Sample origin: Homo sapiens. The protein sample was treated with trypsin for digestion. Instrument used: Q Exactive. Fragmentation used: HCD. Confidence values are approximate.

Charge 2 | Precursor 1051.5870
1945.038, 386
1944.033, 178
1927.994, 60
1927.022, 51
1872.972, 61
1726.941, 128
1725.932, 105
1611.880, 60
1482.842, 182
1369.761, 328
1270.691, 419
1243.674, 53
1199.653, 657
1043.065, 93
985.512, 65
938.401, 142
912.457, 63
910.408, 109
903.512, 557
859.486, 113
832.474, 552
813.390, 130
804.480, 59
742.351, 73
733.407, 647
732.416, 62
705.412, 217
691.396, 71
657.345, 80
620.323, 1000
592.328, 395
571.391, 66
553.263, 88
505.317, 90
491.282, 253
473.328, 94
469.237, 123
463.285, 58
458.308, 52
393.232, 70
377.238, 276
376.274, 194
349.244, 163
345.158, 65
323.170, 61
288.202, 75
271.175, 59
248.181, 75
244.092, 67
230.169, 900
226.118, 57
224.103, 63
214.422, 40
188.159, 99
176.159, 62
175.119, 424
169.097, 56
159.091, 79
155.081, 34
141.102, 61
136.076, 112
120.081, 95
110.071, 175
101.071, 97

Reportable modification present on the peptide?
Yes. Modification(s): a TMT 6/10/11-plex tag on the N-terminus and carbamidomethylation on C12.

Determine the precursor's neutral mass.
Neutral mass = 2 × (m/z − 1.00728) = 2101.159 Da.

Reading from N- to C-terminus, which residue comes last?
R = arginine.

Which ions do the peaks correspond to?
175.119 -> y1+ +R, 288.202 -> y2+ +L, 458.308 -> y4+ +AV, 571.391 -> y5+ +L, 859.486 -> y7+ +QC[+57.0215], 1199.653 -> y11+, 1270.691 -> y12+ +A, 1369.761 -> y13+ +V, 1482.842 -> y14+ +I, 1611.880 -> y15+ +E, 1725.932 -> y16+ +N, 377.238 -> b1+ +[+229.1629]-F, 491.282 -> b2+ +N, 620.323 -> b3+ +E, 733.407 -> b4+ +I, 832.474 -> b5+ +V, 903.512 -> b6+ +A, 271.175 -> y2-NH3+, 349.244 -> a1+, 463.285 -> a2+, 592.328 -> a3+, 705.412 -> a4+, 804.480 -> a5+, 1043.065 -> precursor-NH3++, 141.102 -> int(AP-CO), 155.081 -> int(PG), 169.097 -> int(AP), 226.118 -> int(APG), 244.092 -> int(NE), 345.158 -> int(C[+57.0215]LA), 469.237 -> int(PGSVQ), 101.071 -> Imm-Q, 120.081 -> Imm-F, 230.169 -> whole tag, 1726.941 -> y16+ M+1

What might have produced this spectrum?
[+229.1629]-FNEIVAPGSVQC[+57.0215]LAVLR (0.99)

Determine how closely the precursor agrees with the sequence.
We calculate m/z 1051.5851, so the error is +1.8 ppm.